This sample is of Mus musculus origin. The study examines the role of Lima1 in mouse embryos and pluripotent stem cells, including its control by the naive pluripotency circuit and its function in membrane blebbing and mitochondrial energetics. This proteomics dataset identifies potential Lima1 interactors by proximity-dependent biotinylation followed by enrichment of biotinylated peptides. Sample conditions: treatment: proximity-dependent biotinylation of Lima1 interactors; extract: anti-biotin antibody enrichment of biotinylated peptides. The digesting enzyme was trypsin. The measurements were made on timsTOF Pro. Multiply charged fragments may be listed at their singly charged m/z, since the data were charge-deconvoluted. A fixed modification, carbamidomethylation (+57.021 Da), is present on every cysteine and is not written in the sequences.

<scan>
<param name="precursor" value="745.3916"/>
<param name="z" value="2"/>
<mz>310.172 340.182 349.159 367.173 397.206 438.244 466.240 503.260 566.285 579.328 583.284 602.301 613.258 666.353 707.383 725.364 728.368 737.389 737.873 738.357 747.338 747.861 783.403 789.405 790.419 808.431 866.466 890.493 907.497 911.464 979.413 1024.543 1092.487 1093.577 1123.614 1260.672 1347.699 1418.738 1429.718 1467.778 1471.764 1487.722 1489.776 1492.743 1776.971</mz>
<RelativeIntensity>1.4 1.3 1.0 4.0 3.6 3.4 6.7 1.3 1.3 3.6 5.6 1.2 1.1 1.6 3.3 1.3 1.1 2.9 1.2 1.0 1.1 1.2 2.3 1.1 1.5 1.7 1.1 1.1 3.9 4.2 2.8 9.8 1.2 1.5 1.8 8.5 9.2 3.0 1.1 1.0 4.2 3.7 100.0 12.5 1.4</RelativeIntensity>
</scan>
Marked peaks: 310.172 (y2 +YK), 397.206 (y3 +S), 583.284 (y4 +W), 783.403 (y6 +TV), 911.464 (y7 +Q), 1024.543 (y8 +L), 1123.614 (y9 +V), 1260.672 (y10 +H), 1347.699 (y11 +S), 1418.738 (y12 +A), 367.173 (b4), 466.240 (b5 +V), 579.328 (b6 +L), 707.383 (b7 +Q), 808.431 (b8 +T), 907.497 (b9 +V), 1093.577 (b10 +W), 349.159 (b4-H2O), 790.419 (b8-H2O), 438.244 (a5), 1489.776 (parent)
Hits:
- AASHVLQTVWSYK, 0.99
Monoisotopic mass: 1488.7725 Da | Share of listed intensity explained: 79% | Protein's organism: Mus musculus | Order not fixed by the main ion series: Y12-K13